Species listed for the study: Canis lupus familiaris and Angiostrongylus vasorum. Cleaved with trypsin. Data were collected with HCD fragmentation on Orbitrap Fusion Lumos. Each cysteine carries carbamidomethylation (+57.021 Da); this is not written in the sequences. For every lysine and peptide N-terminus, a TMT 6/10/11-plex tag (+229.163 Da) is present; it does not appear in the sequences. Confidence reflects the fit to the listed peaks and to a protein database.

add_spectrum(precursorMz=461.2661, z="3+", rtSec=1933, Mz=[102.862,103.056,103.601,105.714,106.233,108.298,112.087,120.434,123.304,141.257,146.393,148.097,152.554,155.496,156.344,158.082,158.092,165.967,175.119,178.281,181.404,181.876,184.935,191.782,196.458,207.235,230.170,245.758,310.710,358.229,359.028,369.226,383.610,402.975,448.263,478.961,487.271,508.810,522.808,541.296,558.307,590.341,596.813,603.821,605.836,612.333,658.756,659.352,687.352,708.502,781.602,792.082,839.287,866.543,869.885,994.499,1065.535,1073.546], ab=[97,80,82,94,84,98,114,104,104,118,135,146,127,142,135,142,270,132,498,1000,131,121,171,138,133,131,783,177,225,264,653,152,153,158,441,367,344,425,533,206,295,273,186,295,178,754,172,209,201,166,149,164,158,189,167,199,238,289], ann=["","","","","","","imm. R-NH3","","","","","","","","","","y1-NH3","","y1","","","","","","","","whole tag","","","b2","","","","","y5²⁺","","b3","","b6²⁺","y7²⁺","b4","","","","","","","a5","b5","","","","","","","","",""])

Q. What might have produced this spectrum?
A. AGEAEKYR
Probability correct: 0.99

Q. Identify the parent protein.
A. Ficolin 2 (FCN2, A0A8C0PRX5, Canis lupus), residues 222 to 229.

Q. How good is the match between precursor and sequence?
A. From the calculated m/z, 461.2662, an error of -0.2 ppm follows.

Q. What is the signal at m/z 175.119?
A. The signal at m/z 175.119 corresponds to y1, namely the last residue (R), charge 1+.